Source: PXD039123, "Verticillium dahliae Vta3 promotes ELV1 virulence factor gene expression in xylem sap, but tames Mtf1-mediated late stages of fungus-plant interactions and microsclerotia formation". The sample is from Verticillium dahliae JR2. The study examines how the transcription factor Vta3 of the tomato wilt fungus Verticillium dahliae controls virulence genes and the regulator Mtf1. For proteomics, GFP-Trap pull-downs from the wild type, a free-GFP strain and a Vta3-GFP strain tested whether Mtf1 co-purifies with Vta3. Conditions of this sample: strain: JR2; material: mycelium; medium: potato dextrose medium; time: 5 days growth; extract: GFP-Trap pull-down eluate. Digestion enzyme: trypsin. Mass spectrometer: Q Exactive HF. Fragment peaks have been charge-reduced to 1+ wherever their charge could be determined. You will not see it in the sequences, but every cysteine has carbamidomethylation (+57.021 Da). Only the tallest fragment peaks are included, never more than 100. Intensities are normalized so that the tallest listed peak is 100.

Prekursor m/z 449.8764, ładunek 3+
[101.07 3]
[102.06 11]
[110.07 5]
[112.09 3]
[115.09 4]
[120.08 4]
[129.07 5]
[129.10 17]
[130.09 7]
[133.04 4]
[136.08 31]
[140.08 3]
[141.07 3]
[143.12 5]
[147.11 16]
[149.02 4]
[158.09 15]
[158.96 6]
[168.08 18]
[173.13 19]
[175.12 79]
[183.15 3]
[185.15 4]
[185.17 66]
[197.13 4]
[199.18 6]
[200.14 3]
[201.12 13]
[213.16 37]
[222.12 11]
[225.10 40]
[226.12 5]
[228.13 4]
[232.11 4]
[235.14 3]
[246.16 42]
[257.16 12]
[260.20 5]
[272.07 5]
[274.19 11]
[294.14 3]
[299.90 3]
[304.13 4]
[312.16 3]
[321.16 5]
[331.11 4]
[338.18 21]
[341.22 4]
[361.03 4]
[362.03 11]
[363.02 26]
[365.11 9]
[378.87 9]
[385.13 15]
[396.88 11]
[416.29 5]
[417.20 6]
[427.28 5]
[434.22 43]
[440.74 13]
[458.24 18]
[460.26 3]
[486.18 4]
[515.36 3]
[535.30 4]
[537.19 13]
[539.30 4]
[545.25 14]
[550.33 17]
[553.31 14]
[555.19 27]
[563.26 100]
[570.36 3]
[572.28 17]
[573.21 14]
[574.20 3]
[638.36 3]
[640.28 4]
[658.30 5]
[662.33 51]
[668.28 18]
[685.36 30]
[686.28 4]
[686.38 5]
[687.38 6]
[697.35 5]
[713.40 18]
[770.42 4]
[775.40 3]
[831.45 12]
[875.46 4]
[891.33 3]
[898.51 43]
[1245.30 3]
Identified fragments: 175.12 y1 +R, 274.19 y2 +V, 434.22 y3 +C, 563.26 y4 +E, 662.33 y5 +V, 225.10 b2 +SH, 385.13 b3 +C, 486.18 b4 +T, 573.21 b5 +S, 158.09 y1-17, 257.16 y2-17, 545.25 y4-18, 555.19 b5-18, 668.28 b6-18, 102.06 Imm-E, 110.07 Imm-H, 112.09 Imm-R-17, 133.04 Imm-C(cam)
Peptide call: SHCTSLVECVR - high
Theoretical neutral mass: 1346.6071 Da
Matched intensity: 38%
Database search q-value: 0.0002
Neutral mass: 1346.607 Da